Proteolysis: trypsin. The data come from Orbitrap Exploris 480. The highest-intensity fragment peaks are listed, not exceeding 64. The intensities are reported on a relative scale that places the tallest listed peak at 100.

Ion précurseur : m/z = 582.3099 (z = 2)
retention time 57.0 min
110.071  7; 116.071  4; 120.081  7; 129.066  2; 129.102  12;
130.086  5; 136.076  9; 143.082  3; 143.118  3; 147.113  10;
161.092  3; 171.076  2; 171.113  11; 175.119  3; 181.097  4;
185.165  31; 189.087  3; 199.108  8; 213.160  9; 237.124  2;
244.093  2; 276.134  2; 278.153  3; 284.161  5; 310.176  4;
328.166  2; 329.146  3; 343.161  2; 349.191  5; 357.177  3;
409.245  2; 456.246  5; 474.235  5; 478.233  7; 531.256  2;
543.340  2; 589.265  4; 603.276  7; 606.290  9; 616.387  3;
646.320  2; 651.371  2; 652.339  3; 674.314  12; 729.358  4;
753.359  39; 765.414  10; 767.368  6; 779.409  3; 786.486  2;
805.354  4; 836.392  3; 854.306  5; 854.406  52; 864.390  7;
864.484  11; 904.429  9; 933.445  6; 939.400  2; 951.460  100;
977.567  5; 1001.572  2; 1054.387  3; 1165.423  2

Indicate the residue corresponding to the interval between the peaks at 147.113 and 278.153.
The match is methionine (M): gap 131.040, residue mass 131.040.

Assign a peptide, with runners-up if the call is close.
LVPTFQEAMK
How sure: 0.99
Not ruled out: -

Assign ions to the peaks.
120.08: Imm-F
129.10: y1-H2O
130.09: y1-NH3
147.11: y1
171.11: int(PT-CO)
181.10: int(PT-H2O)
185.17: a2
199.11: int(PT)
213.16: b2
276.13: int(FQ)
278.15: y2
329.15: int(QEA)
349.19: y3
474.24: int(PTFQ)
478.23: y4
589.27: y5-NH3
603.28: int(PTFQE)
606.29: y5
674.31: int(PTFQEA)
753.36: y6
836.39: y7-H2O
854.41: y7
933.45: y8-H2O
951.46: y8